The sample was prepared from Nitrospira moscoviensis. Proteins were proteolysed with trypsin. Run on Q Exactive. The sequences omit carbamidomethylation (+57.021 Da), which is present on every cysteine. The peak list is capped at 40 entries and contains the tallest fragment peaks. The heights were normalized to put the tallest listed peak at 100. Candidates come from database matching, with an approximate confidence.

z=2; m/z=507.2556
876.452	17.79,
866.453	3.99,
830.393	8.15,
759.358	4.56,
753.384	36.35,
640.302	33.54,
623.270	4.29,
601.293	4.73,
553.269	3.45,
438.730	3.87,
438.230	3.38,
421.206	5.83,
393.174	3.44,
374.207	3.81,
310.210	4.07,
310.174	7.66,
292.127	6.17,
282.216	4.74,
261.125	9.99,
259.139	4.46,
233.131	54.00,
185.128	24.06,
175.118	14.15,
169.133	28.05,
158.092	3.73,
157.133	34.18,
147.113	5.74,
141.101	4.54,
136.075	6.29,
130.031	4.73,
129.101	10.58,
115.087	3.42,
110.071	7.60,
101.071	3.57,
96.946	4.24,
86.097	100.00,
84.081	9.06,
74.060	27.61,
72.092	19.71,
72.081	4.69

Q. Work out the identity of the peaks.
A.
74.060 imm(T)
86.097 imm(L/I)
136.075 imm(Y)
158.092 y1-NH3
175.118 y1
233.131 a2
259.139 y2-NH3
261.125 b2
310.210 b3-CH4SO
374.207 b3
553.269 y4
623.270 y5-NH3
640.302 y5
753.384 y6

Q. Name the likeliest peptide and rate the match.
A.
- M[Oxidation]IISNYTR (99%)

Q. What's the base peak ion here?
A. The identity of the m/z 86.097 peak is imm(L/I): the immonium ion of leucine or isoleucine.

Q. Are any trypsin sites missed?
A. Missed sites: 0.